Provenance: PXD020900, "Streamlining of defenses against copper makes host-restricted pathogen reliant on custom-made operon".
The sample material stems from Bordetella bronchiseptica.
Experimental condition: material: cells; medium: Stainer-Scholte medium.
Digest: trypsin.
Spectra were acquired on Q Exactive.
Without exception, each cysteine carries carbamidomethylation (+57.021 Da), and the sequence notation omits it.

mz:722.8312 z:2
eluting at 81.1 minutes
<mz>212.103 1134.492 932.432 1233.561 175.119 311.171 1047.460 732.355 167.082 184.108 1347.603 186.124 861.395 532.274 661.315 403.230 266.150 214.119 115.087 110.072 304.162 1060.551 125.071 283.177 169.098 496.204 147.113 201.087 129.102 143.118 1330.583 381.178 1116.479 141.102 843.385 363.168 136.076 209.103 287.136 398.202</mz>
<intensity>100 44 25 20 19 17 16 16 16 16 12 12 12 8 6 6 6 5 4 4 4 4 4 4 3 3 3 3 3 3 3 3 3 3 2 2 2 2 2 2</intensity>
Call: PNVSDAEAEEVER (confident)
Modifications: none
Molecular formula: C58H93N17O26
Precursor mass error: +0.1 ppm
Matched intensity: 86%
Cleavages seen: 12 of 12
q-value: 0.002
Organism: Bordetella bronchiseptica
Stretches of unproven order: none
Peak annotations: y(1) at 175.119; a(2) at 184.108; internal-NV-CO at 186.124; internal-AE at 201.087; b(2) at 212.103; internal-NV at 214.119; a(3) at 283.177; y(2)-NH3 at 287.136; y(2) at 304.162; b(3) at 311.171; b(4)-NH3 at 381.178; b(4) at 398.202; y(3) at 403.230; b(5)-NH3 at 496.204; y(4) at 532.274; y(5) at 661.315; y(6) at 732.355; y(7)-H2O at 843.385; y(7) at 861.395; y(8) at 932.432; y(9) at 1047.460; y(10)-H2O at 1116.479; y(10) at 1134.492; y(11) at 1233.561; y(12)-NH3 at 1330.583; y(12) at 1347.603